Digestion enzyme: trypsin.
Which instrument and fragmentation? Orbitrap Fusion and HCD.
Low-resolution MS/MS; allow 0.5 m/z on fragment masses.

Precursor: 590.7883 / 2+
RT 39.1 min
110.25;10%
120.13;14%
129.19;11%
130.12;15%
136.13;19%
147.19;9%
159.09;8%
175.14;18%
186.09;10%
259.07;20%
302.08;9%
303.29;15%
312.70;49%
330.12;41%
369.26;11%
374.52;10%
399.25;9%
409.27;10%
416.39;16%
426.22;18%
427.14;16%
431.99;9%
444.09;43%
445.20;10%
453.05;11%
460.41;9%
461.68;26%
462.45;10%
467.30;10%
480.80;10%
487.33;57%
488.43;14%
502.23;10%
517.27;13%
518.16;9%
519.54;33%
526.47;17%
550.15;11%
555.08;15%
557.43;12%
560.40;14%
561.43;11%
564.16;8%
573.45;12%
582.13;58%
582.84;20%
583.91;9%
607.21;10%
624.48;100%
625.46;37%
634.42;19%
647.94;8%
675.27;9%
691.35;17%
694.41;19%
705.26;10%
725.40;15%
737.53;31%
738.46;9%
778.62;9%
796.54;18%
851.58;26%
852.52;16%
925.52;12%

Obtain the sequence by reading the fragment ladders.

Precursor m/z = 590.7883, charge = 2+, neutral mass = 1179.562 Da.

y-ion series, C-terminus onward, starting at 19.018 (water plus a proton):
y1 175.14: +156.12 = R
y2 303.29: +128.15 = K/Q
y3 416.39: +113.10 = L/I
y4 487.33: +70.94 = A
y5 624.48: +137.15 = H
y6 737.53: +113.05 = L/I
y7 851.58: +114.05 = N
Delta (MH+ - last y): 328.99 = a stretch of undetermined residues

b ladder, starting at 1.007 for a proton, read from the N-terminus:
b2 259.07: +258.06 = possibly E + E
b3 330.12: +71.05 = A
b4 444.09: +113.97 = N
b6 694.41: +250.32 = tentatively C + F, or C + M(+15.99), or H + L/I, or S + Y, order unknown

Together the steps give [258.06 Da]ANLHAL(K/Q)R, with each open stretch written as its mass. L = Leu or Ile.

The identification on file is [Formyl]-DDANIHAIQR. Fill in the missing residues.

[Formyl]-DD accounts for the 258.06 gap (calc. 258.049).
The whole peptide comes to 1179.563 Da, against 1179.562 measured.

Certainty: high, 90%
Annotated peaks:
624.48  y5
582.13  parent-18^2+
487.33  y4
312.70  y5^2+
444.09  b4
330.12  b3
625.46  y5 isotope
519.54  y9^2+
737.53  y6
851.58  y7
259.07  b2
694.41  b6
175.14  y1
426.22  b4-18
416.39  y3
852.52  y7 isotope
303.29  y2
488.43  y4 isotope
369.26  y6^2+
445.20  b4 isotope
110.25  imm(H)
302.08  a3
399.25  y3-17
738.46  y6 isotope